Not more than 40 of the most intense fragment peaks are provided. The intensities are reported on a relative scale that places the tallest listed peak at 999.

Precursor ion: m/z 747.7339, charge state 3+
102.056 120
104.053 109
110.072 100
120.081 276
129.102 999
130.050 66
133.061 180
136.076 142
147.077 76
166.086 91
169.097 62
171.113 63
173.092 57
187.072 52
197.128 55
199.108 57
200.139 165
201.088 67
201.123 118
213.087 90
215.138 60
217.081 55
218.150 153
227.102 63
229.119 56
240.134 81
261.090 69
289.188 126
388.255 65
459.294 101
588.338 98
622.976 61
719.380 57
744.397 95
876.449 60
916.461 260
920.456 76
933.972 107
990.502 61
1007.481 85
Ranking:
  KKQADSVAELGEQIDNLQRV (0.60)
Fragment ions: imm. E (102.06), b2++ (129.10), y6+ (744.40), y17-NH3++ (920.46)

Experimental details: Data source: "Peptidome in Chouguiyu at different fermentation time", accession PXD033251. Organism of origin: Siniperca chuatsi. The study profiles the peptidome of Chouguiyu, a traditional fermented mandarin fish, after 0, 4 and 8 days of fermentation, with three samples per time point. It aims to identify ACE inhibitory peptides, their precursor proteins, and the microbes whose proteases may form them. The sample: material: fermented fish (Chouguiyu); treatment: spontaneous fermentation; time: 8 days fermentation; extract: peptide extract (0.01 M HCl, ethanol deproteinised). Enzyme field: none; sample not digested. Acquired on Q Exactive HF with HCD.